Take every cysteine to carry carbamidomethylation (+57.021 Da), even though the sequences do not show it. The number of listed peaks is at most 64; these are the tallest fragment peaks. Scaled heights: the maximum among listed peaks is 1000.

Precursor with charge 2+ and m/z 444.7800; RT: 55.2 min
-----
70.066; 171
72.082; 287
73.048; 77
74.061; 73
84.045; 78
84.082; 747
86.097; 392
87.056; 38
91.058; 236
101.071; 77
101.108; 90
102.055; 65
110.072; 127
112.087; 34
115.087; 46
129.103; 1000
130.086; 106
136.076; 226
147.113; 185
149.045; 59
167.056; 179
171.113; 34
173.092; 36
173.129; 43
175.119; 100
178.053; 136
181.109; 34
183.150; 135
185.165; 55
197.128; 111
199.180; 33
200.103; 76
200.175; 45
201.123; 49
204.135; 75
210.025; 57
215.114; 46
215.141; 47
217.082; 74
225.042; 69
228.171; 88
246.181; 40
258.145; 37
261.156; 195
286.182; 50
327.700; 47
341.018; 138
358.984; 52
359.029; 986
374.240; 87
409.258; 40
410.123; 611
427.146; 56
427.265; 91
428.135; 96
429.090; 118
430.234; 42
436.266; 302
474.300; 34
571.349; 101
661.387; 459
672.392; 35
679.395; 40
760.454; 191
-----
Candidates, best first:
* KVSSIIGGK (99%)
Mods: none
Chemical formula: C39H73N11O12
Theoretical neutral mass: 887.5440 Da
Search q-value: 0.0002
Source protein: Alanine--tRNA ligase, mitochondrial (ALA1, P40825)
Organism: Saccharomyces cerevisiae
Precursor neutral mass: 887.545 Da
Residues the ladder does not order: S3-I5
Peak labels: 72.082 = imm. V | 84.082 = imm. K-NH3 | 86.097 = imm. L/I | 101.108 = a1 | 129.103 = y1-H2O | 130.086 = y1-NH3 | 147.113 = y1 | 200.175 = a2 | 204.135 = y2 | 228.171 = b2 | 261.156 = y3 | 374.240 = y4 | 436.266 = precursor-NH3++ | 661.387 = y7 | 760.454 = y8

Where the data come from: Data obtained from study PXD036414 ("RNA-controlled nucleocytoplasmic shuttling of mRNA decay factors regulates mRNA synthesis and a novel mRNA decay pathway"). The sample was prepared from Saccharomyces cerevisiae. Sample details: treatment: anti-FLAG pull-down (bait Xrn1-FLAG); extract: SDS-PAGE in-gel tryptic digest. Digestion of the proteins employed trypsin. Mass spectrometer: Q Exactive. Fragmentation method: HCD.